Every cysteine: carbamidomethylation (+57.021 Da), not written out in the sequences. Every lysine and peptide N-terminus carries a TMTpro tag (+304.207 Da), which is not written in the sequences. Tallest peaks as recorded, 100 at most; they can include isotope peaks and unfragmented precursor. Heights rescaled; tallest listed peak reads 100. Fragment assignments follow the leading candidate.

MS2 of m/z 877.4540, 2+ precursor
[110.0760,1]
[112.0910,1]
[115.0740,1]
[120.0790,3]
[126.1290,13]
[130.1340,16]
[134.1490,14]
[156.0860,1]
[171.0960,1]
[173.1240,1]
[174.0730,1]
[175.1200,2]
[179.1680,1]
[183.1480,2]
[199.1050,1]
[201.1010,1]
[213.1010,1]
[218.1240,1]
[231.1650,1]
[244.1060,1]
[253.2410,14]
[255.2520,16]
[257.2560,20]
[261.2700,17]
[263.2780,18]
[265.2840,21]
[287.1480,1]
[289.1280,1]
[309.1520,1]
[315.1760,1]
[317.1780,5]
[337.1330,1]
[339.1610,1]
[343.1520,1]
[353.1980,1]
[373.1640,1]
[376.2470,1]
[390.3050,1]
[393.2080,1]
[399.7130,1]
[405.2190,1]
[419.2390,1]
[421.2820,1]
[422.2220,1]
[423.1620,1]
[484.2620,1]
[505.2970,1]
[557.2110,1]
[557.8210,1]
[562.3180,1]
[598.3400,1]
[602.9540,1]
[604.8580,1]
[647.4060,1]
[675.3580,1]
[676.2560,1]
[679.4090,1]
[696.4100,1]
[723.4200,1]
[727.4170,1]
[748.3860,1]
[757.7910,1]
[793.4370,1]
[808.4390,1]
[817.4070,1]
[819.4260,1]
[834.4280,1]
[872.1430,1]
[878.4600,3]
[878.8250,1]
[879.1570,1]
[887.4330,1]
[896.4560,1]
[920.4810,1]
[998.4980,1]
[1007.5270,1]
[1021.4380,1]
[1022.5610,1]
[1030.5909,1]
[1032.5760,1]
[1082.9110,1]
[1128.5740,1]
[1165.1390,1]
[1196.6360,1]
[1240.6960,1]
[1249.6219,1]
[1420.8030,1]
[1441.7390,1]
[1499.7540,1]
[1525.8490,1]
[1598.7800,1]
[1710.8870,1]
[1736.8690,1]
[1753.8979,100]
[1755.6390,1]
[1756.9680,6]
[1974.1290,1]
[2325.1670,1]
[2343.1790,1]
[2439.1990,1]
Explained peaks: 175.1200 y1+ +R | 834.4280 y7+ | 1249.6219 y11+ | 376.2470 b1+ +A | 505.2970 b2+ +E | 562.3180 b3+ +G | 748.3860 b4+ +W | 819.4260 b5+ +A | 920.4810 b6+ +T | 289.1280 y2-NH3+ | 817.4070 y7-NH3+ | 1753.8979 prec+ | 120.0790 F immonium | 126.1290 reporter | 130.1340 reporter | 134.1490 reporter
Best match: AEGWATPLNGFMR
Reliability: 0.85
Other possibilities: none found
PTMs: only the fixed ones
Chemical formula: C73[13C]7H121N19[15N]2O21S
Mass error: -0.4 ppm
Share of listed intensity explained: 50%
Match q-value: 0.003
Cleavage: one end was not made by the enzyme
Order taken from the database: P7-M12

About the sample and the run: Sample species: Cricetulus griseus. The sample: run type: fraction series; strain: CHO-K1 GS; material: cells; extract: tryptic peptides, high pH reversed-phase fraction; fraction: fraction 4. Digested with trypsin. Spectrometer: timsTOF Pro.